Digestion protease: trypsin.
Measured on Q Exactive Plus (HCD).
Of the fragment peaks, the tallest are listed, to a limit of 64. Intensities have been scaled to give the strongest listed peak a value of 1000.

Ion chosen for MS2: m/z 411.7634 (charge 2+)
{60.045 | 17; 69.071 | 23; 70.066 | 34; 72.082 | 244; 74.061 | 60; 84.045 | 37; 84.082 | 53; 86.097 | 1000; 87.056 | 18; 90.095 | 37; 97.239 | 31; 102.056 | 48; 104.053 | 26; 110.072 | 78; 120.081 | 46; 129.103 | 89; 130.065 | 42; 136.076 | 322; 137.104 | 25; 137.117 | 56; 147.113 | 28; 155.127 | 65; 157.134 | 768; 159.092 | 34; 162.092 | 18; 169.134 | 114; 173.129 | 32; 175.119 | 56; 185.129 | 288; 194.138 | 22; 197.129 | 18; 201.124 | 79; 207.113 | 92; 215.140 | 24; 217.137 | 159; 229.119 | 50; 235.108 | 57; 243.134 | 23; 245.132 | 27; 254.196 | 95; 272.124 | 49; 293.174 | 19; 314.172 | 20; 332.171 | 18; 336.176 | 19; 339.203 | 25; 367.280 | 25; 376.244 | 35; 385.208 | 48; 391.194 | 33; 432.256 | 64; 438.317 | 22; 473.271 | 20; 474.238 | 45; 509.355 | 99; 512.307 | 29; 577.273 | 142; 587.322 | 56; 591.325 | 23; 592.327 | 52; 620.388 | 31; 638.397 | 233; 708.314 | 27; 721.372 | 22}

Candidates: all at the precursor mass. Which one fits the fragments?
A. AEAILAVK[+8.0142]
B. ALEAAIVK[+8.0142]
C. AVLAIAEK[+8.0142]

The answer is B. Count the b and y ions that match: 6 for A, 10 for B and 2 for C.

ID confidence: almost certain
Annotation: 155.127 y1, 254.196 y2, 367.280 y3, 438.317 y4, 509.355 y5, 638.397 y6, 376.244 y7++, 185.129 b2, 314.172 b3, 385.208 b4, 137.117 y1-H2O, 620.388 y6-H2O, 157.134 a2, 215.140 internal LE-CO, 243.134 internal LE, 272.124 internal EAA, 72.082 Imm-V, 84.045 Imm-E-H2O, 86.097 Imm-L/I, 102.056 Imm-E